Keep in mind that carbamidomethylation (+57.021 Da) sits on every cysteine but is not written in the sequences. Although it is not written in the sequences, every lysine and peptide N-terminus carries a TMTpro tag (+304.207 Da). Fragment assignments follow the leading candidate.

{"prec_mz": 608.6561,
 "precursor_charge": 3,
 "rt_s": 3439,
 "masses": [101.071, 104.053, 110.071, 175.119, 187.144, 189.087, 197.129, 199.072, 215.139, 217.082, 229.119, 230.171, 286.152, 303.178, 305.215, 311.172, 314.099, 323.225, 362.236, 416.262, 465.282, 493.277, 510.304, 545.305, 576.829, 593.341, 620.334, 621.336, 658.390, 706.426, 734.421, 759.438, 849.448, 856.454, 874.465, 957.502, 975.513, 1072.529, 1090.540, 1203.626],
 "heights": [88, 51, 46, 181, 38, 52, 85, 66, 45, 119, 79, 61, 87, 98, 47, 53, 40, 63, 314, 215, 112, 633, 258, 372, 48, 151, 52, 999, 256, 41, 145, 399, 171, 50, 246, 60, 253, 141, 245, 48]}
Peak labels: 101.071 immonium Q; 104.053 immonium M; 175.119 y1; 187.144 internal TL-28; 189.087 internal DT-28; 197.129 internal TL-18; 199.072 internal DT-18; 215.139 internal TL; 217.082 internal DT; 229.119 internal ID; 286.152 y2-17; 303.178 y2; 305.215 intact tag; 362.236 b1; 416.262 y3; 465.282 a2; 493.277 b2; 545.305 y4; 593.341 a3; 621.336 b3; 658.390 y5; 706.426 a4; 734.421 b4; 759.438 y6; 849.448 b5; 856.454 y7-18; 874.465 y7; 957.502 y8-18; 975.513 y8; 1072.529 y9-18; 1090.540 y9; 1203.626 y10
Proposed peptide: GMQIDTDTLEIQR (99%)
Modifications: only the fixed ones
Intensity explained: 90%
Bonds covered: 12 of 12
Protein match: Nebulette (Nebl, B7ZCI2)
Species: Mus musculus
Observed mass: 1822.946 Da
Order not fixed by the main ion series: none

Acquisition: Derived from Mus musculus. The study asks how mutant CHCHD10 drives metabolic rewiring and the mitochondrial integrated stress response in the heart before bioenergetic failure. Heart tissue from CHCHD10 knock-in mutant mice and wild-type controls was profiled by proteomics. Recorded for this sample: material: heart. The sample was digested using trypsin. Spectra were recorded on Orbitrap Fusion Lumos using HCD fragmentation.